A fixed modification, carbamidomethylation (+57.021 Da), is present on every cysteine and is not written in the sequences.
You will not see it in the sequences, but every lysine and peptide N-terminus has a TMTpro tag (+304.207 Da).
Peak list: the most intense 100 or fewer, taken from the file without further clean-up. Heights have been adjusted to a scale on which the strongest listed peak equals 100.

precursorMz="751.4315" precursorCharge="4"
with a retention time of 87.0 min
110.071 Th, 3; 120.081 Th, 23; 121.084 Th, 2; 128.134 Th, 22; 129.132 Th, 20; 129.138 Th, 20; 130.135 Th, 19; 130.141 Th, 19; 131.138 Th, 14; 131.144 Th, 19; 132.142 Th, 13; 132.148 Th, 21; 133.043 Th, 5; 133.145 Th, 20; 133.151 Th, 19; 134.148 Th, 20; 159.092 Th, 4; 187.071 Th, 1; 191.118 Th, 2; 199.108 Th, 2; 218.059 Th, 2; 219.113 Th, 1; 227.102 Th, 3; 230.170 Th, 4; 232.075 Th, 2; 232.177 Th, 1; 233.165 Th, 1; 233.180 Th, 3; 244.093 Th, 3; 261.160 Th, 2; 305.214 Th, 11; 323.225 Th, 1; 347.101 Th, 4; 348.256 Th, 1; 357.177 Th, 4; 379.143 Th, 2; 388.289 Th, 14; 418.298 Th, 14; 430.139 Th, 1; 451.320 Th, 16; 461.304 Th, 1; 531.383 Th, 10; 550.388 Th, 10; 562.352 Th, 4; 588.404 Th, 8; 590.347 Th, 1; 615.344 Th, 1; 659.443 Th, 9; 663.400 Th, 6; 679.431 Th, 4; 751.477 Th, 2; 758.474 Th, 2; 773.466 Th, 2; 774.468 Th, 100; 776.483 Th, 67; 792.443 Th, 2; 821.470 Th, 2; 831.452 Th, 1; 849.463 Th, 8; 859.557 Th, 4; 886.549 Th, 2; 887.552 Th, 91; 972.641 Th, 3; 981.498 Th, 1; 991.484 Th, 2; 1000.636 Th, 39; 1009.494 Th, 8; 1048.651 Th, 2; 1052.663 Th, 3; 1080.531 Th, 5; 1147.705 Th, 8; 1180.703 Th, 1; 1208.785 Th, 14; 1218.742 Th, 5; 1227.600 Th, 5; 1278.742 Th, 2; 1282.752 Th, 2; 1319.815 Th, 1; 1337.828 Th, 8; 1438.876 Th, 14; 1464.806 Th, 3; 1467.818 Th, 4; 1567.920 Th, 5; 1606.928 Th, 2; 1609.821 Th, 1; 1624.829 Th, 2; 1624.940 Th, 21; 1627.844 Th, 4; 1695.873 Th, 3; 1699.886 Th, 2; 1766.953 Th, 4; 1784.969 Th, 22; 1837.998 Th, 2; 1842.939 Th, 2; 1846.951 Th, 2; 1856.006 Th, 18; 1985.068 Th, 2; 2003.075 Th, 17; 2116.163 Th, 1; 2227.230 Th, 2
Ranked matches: {"ILGADLIFACGETEKPEVK": "high, 99%"}
Protein match: Microtubule-actin cross-linking factor 1 (Macf1, D3ZHV2) | Taxon: Rattus norvegicus
Assignments: 120.081 -> immonium F; 121.084 -> immonium F isotope; 128.134 -> reporter ion; 129.132 -> reporter ion; 129.138 -> reporter ion; 130.135 -> reporter ion; 130.141 -> reporter ion; 131.138 -> reporter ion; 131.144 -> reporter ion; 132.142 -> reporter ion; 132.148 -> reporter ion; 133.043 -> immonium C(cam); 133.145 -> reporter ion; 133.151 -> reporter ion; 134.148 -> reporter ion; 187.071 -> int AD; 191.118 -> int FA-CO; 199.108 -> int PE-CO; 218.059 -> int CG; 219.113 -> int FA; 227.102 -> int PE; 232.075 -> int AC; 233.165 -> int IF-CO; 244.093 -> int GAD; 261.160 -> int IF; 305.214 -> intact tag; 347.101 -> int CGE; 357.177 -> int LGAD; 379.143 -> int FAC; 418.298 -> b1+; 451.320 -> y1+; 531.383 -> b2+; 550.388 -> y2+; 562.352 -> int EK; 588.404 -> b3+; 659.443 -> b4+; 663.400 -> int TEK; 679.431 -> y3+; 758.474 -> y4-H2O+; 774.468 -> b5+; 776.483 -> y4+; 792.443 -> int ETEK; 859.557 -> a6+; 887.552 -> b6+; 972.641 -> a7+; 1000.636 -> b7+; 1147.705 -> b8+; 1208.785 -> y5+; 1218.742 -> b9+; 1319.815 -> y6-H2O+; 1337.828 -> y6+; 1438.876 -> y7+; 1567.920 -> y8+; 1606.928 -> y9-H2O+; 1624.940 -> y9+; 1766.953 -> y10-H2O+; 1784.969 -> y10+; 1837.998 -> y11-H2O+; 1856.006 -> y11+; 1985.068 -> y12-H2O+; 2003.075 -> y12+; 2116.163 -> y13+; 2227.230 -> b15+

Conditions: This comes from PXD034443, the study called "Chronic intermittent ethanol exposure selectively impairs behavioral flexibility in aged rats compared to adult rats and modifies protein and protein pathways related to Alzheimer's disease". Species: Rattus norvegicus. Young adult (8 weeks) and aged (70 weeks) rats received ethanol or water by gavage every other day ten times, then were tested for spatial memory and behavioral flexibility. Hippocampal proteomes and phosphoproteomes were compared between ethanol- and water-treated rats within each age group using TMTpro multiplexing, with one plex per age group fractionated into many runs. Cleavage enzyme: trypsin. Data were collected on Q Exactive HF.